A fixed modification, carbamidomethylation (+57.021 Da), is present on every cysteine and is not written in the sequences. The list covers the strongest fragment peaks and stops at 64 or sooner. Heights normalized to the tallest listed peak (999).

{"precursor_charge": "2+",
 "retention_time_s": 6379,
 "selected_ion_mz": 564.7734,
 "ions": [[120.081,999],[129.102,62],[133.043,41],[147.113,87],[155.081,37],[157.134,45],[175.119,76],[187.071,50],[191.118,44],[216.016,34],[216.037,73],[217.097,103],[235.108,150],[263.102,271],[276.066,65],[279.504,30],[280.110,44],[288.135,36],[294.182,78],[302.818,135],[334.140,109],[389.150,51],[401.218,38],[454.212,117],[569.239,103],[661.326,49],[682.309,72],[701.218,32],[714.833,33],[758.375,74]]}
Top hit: FDALIDCFK, probability 99%
Modifications: only the fixed ones
Mass error: +0.1 ppm
Matched intensity: 70%
Bonds covered: 6 of 8
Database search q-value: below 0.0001
Protein's organism: Proteus mirabilis
Stretches of unproven order: F1-D2
Peak identities: 147.113 [y1], 294.182 [y2], 454.212 [y3], 569.239 [y4], 263.102 [b2], 334.140 [b3], 129.102 [y1-H2O], 235.108 [a2], 187.071 [DA internal], 276.066 [DC internal], 389.150 [IDC internal], 120.081 [Imm-F], 133.043 [Imm-C(cam)]

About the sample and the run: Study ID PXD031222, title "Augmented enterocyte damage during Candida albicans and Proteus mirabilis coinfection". The study's record names Candida albicans and Proteus mirabilis HI4320. The protein sample was treated with trypsin for digestion. Mass spectrometer used: Q Exactive HF.